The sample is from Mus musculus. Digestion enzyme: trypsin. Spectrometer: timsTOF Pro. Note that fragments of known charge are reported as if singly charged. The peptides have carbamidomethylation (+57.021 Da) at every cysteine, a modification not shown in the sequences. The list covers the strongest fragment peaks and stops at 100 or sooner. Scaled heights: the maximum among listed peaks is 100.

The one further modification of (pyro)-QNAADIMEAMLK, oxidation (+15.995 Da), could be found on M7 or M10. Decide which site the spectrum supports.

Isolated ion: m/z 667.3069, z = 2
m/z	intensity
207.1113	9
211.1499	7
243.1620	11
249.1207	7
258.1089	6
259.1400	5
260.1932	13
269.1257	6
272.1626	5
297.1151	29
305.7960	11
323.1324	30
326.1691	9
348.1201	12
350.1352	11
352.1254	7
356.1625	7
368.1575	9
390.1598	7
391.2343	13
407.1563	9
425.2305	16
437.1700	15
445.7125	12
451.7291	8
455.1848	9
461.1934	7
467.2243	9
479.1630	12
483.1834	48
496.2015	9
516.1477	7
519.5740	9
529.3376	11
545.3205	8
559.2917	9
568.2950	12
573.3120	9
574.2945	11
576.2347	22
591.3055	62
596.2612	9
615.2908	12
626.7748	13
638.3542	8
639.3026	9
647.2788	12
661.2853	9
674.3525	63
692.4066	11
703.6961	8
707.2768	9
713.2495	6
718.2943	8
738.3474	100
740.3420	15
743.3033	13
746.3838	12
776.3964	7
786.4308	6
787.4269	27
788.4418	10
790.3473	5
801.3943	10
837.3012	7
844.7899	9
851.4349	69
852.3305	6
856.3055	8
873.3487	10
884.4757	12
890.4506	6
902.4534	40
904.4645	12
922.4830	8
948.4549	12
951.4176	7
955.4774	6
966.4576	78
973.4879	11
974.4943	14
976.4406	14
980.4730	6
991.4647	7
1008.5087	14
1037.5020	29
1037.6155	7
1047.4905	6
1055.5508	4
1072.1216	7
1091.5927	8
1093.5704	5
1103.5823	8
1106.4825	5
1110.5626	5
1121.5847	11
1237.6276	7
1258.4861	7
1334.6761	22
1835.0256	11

The modification is located at M7, i.e. (pyro)-QNAADIM(ox)EAMLK. Putting the modification on M7 matches y3 at 391.2343, y5 at 591.3055 and b7 at 743.3033; putting it on M10 does not.

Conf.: 99%
Explained peaks: 258.1089 int AAD, 260.1932 y2, 269.1257 a3, 297.1151 b3, 348.1201 int M(ox)EA, 368.1575 b4, 391.2343 y3, 455.1848 a5, 479.1630 int M(ox)EAM, 483.1834 b5, 573.3120 y5-H2O, 574.2945 y5-NH3, 591.3055 y5, 596.2612 b6, 674.3525 y6-CH4SO, 738.3474 y6, 743.3033 b7, 851.4349 y7, 902.4534 y8-CH4SO, 948.4549 y8-H2O, 966.4576 y8, 1037.5020 y9